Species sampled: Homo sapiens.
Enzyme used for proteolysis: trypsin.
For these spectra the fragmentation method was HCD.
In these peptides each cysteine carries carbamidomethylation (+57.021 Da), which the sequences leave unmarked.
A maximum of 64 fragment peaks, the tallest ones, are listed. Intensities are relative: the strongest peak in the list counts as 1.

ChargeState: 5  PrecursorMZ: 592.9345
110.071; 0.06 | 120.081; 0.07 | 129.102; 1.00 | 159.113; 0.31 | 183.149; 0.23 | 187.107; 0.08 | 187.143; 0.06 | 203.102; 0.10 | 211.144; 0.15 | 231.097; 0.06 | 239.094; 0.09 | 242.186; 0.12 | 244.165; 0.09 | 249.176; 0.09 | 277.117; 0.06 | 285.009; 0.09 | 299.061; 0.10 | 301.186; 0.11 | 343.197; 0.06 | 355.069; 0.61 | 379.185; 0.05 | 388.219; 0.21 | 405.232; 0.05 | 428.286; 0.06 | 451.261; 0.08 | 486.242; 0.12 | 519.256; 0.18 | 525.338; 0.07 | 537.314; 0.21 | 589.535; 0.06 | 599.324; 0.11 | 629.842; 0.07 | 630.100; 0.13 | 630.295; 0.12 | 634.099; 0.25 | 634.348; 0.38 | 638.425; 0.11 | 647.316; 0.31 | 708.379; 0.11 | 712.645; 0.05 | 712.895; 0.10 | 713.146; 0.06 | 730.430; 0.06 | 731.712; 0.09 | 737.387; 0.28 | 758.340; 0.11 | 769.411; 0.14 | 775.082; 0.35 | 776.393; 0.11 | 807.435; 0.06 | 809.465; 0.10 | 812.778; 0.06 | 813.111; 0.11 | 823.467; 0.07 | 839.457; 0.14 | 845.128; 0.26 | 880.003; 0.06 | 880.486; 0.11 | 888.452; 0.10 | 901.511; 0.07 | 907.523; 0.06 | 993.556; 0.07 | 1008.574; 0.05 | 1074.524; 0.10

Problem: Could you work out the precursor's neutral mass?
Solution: The value is 2959.636 Da, the product of (m/z − 1.00728) and 5.

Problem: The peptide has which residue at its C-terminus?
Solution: K, that is, lysine.

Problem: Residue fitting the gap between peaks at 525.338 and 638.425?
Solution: The distance between the peaks is 113.087, which fits the residue mass of leucine or isoleucine (L/I), 113.084.

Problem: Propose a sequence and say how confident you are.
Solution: IKSVPIISHSRWLLKQGELQQMSGPK
Estimated probability: 99%

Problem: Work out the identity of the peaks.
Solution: 244.165 y_2 | 301.186 y_3 | 388.219 y_4 | 519.256 y_5 | 647.316 y_6 | 888.452 y_8 | 1074.524 y_10 | 708.379 y_18+++ | 737.387 y_19+++ | 775.082 y_20+++ | 812.778 y_21+++ | 845.128 y_22+++ | 242.186 b_2 | 428.286 b_4 | 525.338 b_5 | 638.425 b_6 | 129.102 y_1-H2O | 630.295 y_6-NH3 | 379.185 y_7-H2O++ | 589.535 parent-NH3^5 | 110.071 immonium H | 813.111 y_21+++ isotope